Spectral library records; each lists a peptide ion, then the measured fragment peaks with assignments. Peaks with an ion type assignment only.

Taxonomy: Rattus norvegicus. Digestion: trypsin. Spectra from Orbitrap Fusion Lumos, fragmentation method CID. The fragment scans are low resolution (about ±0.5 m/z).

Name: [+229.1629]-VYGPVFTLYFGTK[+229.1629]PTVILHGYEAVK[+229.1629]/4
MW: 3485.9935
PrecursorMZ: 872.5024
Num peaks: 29
376.22 181 y1
475.36 141 y2
497.37 77 b7^2
546.28 272 y3
553.96 75 b8^2
675.40 245 y4
745.41 170 b5
778.61 141 y12^2
838.41 255 y5
839.56 128 y5 M+1
892.34 77 b6
895.48 649 y6
896.48 207 y6 M+1
938.46 303 b21^3
957.55 147 y13^2 or b13-18^2
966.73 807 b13^2
975.47 163 b7-18
976.39 75 b7-18 M+1
981.50 767 b22^3
1005.17 451 b23^3
1032.54 250 y7
1033.63 106 y7 M+1
1036.37 296 y15^2
1106.59 146 b8
1109.90 234 y16^2
1115.35 261 b16^2
1171.89 582 b17^2
1191.10 101 y17^2
1228.43 999 b18^2
Confidence: very high, 99%

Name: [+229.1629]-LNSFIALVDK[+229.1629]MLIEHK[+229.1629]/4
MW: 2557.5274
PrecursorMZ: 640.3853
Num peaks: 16
376.26 692 y1
513.31 591 y2
514.36 245 y2 M+1
544.44 621 b8^2 or b3
624.37 418 y3-18
678.88 321 y7^2
736.67 751 y8^2
755.48 579 y4
776.95 222 y9-18^2
780.93 598 b10^2
786.45 999 y9^2 or b5-18
804.37 324 b5
846.27 595 b11^2
875.50 582 b6
876.50 414 b6 M+1
902.84 515 b12^2
Confidence: very high, 99%

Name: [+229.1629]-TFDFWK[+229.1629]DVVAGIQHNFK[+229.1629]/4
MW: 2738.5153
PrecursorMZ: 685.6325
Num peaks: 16
376.21 505 y1
523.29 416 y2
593.21 326 b3
637.37 582 y3
638.47 285 y3 M+1
667.47 240 y13^3
699.98 510 b7^2
749.52 414 b8^2
774.33 510 y4
799.19 477 b9^2
825.58 251 b10-18^2
834.52 324 b10^2
863.17 999 b11^2
910.58 250 b12-18^2
919.67 595 b12^2
983.46 464 b13^2
Confidence: very high, 99%